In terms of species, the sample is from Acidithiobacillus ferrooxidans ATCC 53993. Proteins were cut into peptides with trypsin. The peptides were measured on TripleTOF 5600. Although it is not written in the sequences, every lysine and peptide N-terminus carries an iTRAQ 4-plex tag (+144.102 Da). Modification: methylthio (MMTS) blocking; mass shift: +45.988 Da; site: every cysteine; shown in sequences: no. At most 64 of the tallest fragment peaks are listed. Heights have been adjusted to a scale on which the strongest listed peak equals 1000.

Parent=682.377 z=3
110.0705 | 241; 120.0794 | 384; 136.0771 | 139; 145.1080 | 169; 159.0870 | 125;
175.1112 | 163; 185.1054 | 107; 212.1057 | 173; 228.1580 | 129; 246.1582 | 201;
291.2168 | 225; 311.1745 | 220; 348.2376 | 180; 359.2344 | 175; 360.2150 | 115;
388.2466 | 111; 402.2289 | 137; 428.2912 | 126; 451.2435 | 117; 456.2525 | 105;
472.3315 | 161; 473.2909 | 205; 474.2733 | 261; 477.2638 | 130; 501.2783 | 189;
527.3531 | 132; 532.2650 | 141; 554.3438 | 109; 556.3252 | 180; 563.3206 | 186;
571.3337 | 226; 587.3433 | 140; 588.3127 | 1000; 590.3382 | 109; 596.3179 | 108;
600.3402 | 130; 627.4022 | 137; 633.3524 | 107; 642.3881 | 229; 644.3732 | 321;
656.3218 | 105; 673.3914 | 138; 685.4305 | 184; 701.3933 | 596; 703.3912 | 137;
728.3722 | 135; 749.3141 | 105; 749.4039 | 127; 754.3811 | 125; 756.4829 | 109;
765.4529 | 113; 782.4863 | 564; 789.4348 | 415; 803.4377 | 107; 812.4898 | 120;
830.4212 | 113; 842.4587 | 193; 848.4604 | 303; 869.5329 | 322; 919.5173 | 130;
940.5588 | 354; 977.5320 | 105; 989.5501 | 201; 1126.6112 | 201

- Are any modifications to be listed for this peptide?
  Modifications to report: none.

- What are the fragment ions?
  588.3127	b4
701.3933	b5
782.4863	y7
120.0794	Imm-F
940.5588	y9
869.5329	y8
848.4604	b6
311.1745	internal PNV
473.2909	b3
1126.6112	y11
246.1582	b1
685.4305	y6
359.2344	b2
145.1080	intact tag
472.3315	y4
919.5173	b7
765.4529	y7-NH3
590.3382	y12-H2O 2+
456.2525	b3-NH3

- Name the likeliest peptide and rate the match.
  TLNDLFAGEASPNVIALR 99%

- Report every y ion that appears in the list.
  y4, y6, y7, y8, y9 and y11.

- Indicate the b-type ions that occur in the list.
  b1, b2, b3, b4, b5, b6 and b7.

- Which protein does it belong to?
  3,4-dihydroxy-2-butanone 4-phosphate synthase (ribB, A0A2W1KJP2), residues 262 to 279.

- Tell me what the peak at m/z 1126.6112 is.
  m/z 1126.6112: y11, the last 11 residues (GEASPNVIALR), charge 1+.